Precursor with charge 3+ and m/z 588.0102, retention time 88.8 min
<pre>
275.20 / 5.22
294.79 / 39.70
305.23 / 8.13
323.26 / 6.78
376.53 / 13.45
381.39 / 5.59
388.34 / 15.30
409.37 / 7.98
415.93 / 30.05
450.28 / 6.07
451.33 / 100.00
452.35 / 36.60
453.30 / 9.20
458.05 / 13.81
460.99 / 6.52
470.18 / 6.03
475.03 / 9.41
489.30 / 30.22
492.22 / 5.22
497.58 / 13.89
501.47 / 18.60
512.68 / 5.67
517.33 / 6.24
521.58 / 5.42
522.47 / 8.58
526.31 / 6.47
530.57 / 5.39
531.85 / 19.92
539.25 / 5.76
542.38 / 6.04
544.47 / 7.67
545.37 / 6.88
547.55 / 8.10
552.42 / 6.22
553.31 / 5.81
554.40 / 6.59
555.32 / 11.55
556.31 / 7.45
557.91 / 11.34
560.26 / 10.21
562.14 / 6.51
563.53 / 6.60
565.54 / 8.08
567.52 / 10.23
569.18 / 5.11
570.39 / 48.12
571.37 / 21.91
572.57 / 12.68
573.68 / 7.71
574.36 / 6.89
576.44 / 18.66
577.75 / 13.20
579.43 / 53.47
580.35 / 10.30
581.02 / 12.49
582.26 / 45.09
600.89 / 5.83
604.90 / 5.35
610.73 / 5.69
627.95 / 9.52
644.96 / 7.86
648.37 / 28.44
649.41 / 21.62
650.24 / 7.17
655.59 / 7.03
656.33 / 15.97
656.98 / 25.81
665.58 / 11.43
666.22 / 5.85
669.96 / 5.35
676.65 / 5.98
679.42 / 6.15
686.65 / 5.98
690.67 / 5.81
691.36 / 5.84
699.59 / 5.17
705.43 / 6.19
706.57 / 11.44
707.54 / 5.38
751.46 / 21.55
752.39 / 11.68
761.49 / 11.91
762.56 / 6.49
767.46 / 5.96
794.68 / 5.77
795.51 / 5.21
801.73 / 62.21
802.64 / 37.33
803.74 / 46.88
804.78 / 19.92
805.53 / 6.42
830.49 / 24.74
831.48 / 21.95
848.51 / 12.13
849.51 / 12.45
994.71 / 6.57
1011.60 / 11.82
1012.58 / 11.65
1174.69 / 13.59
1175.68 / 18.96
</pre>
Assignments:
m/z 451.33: y1+ +K(tmtpro)
m/z 294.79: y2++ +H
m/z 751.46: y3+ +Y
m/z 376.53: y3++
m/z 458.05: y4++ +Y
m/z 501.47: y5++ +S
m/z 557.91: y6++ +L
m/z 648.37: b3+ +(tmtpro)-FPV
m/z 761.49: b4+ +L
m/z 381.39: b4++
m/z 848.51: b5+ +S
m/z 1011.60: b6+ +Y
m/z 1174.69: b7+ +Y
m/z 570.39: y2-H2O+
m/z 830.49: b5-H2O+
m/z 415.93: b5-H2O++
m/z 656.33: b8++ or y8++
m/z 582.26: precursor-H2O+++
m/z 571.37: y2-H2O+ isotope
m/z 752.39: y3+ isotope
m/z 762.56: b4+ isotope
First choice: (tmtpro)-FPVLSYYHK(tmtpro)
Assignment confidence: 99%
Also possible: none
Modified residues: a TMTpro tag on the N-terminus and a TMTpro tag on K9; Calculated mass: 1761.0111 Da; Mass error: -1.3 ppm; Backbone bonds with an ion: 6 of 8; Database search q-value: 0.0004; From protein: Myotubularin-related protein 9 (Mtmr9, A6K6G4); Protein positions: 185-193; Neutral mass: 1761.009 Da

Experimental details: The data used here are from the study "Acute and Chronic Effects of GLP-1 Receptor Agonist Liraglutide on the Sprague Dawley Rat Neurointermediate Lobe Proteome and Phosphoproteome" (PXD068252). The origin of the sample is Rattus norvegicus. Conditions of this sample: material: neurointermediate lobe of pituitary; strain: Sprague Dawley; fraction: 10. Proteolysis: trypsin. Instrument used: Orbitrap Fusion Lumos. Fragmentation used: CID. MS2 resolution: low (0.5 m/z tolerance).